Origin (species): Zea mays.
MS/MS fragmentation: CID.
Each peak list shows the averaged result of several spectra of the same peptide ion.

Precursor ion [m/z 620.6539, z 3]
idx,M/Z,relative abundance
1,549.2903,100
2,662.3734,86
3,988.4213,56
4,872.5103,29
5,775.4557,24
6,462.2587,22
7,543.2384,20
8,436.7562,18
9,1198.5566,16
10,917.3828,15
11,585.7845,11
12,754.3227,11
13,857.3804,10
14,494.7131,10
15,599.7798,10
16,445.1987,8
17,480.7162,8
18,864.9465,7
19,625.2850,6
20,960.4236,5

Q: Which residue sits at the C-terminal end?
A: It is arginine (R).

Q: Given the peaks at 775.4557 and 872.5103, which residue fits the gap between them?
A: The interval measures 97.0546 and matches proline (P), residue mass 97.0528.

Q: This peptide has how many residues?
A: Peptide length = 16 residues.

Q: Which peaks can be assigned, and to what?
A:
549.2903: y5
662.3734: y6
988.4213: b8
872.5103: y8
775.4557: y7
462.2587: y4
543.2384: b9++
436.7562: y8++
1198.5566: b10
917.3828: b7
754.3227: b6
494.7131: b8++
599.7798: b10++
864.9465: y15++
625.2850: b5
960.4236: a8

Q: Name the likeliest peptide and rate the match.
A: MGLWHEYAPLISSLSR
Confidence in the match: 0.99
Alternative assignments: none

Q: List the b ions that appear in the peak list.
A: b5, b6, b7, b8, b9 and b10.

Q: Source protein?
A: Rubisco accumulation factor 1, chloroplastic (RAF1, B4FR29), residues 103 to 118.

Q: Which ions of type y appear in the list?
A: y4, y5, y6, y7, y8 and y15.

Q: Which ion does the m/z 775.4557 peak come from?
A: That peak, m/z 775.4557, is y7: the last 7 residues (LISSLSR), charge 1+.